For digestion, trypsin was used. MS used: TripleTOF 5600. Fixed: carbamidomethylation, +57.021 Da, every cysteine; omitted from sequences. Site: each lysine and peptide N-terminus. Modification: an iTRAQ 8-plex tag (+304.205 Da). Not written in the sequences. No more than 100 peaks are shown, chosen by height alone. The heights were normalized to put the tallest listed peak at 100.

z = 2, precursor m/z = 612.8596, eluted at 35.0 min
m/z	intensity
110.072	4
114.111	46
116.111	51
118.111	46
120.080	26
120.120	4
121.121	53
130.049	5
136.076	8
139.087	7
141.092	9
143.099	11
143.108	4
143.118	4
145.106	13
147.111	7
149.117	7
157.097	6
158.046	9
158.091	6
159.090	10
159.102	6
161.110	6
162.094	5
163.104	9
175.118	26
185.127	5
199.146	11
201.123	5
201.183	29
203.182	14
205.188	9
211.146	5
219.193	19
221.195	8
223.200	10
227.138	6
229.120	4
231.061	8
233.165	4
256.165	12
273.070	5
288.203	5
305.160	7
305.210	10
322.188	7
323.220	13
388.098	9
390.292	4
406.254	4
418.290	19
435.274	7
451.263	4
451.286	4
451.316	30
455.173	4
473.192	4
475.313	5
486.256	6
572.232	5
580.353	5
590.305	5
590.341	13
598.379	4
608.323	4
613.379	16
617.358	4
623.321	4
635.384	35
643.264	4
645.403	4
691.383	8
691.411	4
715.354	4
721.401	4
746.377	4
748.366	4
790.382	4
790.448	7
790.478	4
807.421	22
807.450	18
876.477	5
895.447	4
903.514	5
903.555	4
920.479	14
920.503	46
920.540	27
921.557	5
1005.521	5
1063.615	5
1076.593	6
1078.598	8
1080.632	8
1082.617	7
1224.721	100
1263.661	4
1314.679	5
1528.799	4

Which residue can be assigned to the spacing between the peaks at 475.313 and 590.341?
The spacing comes out at 115.028. That corresponds to aspartate (D), residue mass 115.027.

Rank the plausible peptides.
IGDTVLFR
Probability: 99%

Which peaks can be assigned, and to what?
114.111 = reporter, 116.111 = reporter, 118.111 = reporter, 120.120 = reporter, 121.121 = reporter, 158.091 = y1-NH3, 175.118 = y1, 305.160 = y2-NH3, 305.210 = cleaved tag, 322.188 = y2, 390.292 = a1, 418.290 = b1, 435.274 = y3, 475.313 = b2, 590.341 = b3, 635.384 = y5, 691.383 = b4, 790.448 = b5, 807.450 = y7, 903.555 = b6, 1224.721 = p

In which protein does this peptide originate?
NADH-cytochrome b5 reductase (CYB5R2, A0ABI7ZN07), residues 110 to 117.

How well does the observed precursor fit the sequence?
Calculated m/z 612.8663 implies an error of -11.0 ppm.

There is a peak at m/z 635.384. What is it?
The ion y5 accounts for m/z 635.384: the last 5 residues (TVLFR), charge 1+.

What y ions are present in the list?
y1, y2, y3, y5 and y7.